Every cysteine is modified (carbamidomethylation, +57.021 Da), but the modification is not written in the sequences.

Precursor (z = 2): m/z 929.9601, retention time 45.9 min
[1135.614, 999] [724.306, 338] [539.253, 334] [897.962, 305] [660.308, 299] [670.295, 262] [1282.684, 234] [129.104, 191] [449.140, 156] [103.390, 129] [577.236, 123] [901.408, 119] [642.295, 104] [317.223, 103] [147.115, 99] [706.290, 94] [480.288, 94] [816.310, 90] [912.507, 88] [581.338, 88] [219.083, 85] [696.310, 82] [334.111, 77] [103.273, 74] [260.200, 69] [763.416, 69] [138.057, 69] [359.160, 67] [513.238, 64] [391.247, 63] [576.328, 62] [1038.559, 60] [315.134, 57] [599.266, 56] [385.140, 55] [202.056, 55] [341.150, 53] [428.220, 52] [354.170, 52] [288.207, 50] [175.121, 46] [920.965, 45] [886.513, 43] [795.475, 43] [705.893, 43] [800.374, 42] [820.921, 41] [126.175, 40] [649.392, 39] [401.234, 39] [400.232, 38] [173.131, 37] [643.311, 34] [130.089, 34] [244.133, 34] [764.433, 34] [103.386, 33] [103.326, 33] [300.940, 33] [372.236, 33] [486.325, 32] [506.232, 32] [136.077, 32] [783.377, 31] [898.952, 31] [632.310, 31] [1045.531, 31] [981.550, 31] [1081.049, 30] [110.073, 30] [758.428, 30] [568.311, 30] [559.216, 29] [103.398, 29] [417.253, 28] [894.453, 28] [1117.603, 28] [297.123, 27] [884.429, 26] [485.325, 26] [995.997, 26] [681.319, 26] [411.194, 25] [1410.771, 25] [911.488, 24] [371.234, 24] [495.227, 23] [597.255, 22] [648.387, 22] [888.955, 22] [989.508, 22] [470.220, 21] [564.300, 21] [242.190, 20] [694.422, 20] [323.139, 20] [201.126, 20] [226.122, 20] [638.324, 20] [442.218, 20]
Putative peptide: AM(ox)DDKFPGGETLTYGLK
Posterior probability: 0.99
Lower-ranked matches: nothing close
Mods: oxidation on M2 | Molecular formula: C82H127N19O28S | Error: +12.8 ppm | Matched intensity: 57% | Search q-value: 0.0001 | Protein match: BMP family protein (RAK27_06530, A0AAW9JUP6) | Measured neutral mass: 1857.906 Da
Ions assigned:
129.104 y1-H2O
130.089 y1-NH3
136.077 Y immonium
147.115 y1
219.083 b2
242.190 y2-H2O
244.133 int. DK
260.200 y2
317.223 y3
334.111 b3
341.150 int. PGGE
359.160 int. DDK
385.140 b4-CH4SO
449.140 b4
480.288 y4
506.232 int. DDKF
513.238 b5-CH4SO
568.311 y11²⁺
577.236 b5
581.338 y5
660.308 b6-CH4SO
681.319 b13-H2O²⁺
694.422 y6
696.310 a6
705.893 y13²⁺
706.290 b6-H2O
724.306 b6
795.475 y7
820.921 y15²⁺
897.962 precursor-CH4SO²⁺
1038.559 y10
1117.603 y11-H2O
1135.614 y11
1282.684 y12
1410.771 y13

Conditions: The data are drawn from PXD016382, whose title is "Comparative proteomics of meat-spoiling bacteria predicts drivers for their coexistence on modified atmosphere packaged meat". Experimental condition: material: bacterial cells; medium: meat simulation medium; time: exponential growth phase. The proteins underwent trypsin digestion. Fragmentation by HCD; spectra measured on Q Exactive HF-X.